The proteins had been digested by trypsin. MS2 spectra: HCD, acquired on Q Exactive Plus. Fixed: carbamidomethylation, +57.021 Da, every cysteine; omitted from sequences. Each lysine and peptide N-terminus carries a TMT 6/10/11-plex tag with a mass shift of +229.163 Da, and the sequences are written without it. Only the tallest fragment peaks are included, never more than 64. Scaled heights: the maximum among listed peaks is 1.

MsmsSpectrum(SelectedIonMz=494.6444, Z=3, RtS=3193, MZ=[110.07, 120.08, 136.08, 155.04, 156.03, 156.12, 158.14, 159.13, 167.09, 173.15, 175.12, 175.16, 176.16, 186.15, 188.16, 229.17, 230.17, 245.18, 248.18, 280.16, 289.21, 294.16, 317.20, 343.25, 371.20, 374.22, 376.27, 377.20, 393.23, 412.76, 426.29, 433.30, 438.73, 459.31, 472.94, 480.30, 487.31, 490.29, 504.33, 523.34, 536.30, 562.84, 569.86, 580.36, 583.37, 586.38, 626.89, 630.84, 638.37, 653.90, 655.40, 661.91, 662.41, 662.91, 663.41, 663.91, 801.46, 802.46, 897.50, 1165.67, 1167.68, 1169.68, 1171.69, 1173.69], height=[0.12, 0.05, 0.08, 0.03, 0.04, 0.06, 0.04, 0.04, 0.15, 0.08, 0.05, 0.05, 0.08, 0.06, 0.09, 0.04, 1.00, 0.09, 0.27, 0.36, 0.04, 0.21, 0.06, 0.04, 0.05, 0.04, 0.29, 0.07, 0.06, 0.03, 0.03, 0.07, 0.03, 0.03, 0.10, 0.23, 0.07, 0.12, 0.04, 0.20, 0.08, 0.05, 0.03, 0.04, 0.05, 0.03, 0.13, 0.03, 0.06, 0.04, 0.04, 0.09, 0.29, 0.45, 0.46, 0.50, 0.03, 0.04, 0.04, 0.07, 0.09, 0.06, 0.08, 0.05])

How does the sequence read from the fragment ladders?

The precursor has m/z 494.6444 and charge 3+, which gives a neutral mass of 1480.911 Da.

y series from the C-terminal end, starting value H2O + H+ (19.018):
y1 376.27: +357.25 = K(+229.16)
y2 523.34: +147.07 = F
y3 638.37: +115.03 = D
From the final y ion to the full peptide (MH+): 843.55 = an unassigned stretch

Take a proton (1.007) as the start and read the b series from the N-terminus:
b1 317.20: +316.19 = S with the terminal +229.16
b2 374.22: +57.02 = G
b3 487.31: +113.09 = L/I

b 487.31 plus y 638.37 differs from the neutral mass plus two protons by 357.25 = K(+229.16)

For the matched peptide, SGLKDFK, the calculated mass is 1480.922 Da. The steps do not tell L from I, so the letters chosen there are not shown by the ladders.

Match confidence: 0.99
Ion assignments: y1+ at 376.27; y2+ at 523.34; y3+ at 638.37; y6++ at 583.37; b1+ at 317.20; b2+ at 374.22; b3+ at 487.31; b5++ at 480.30; a1+ at 289.21; a3+ at 459.31; F immonium at 120.08; tag ion at 230.17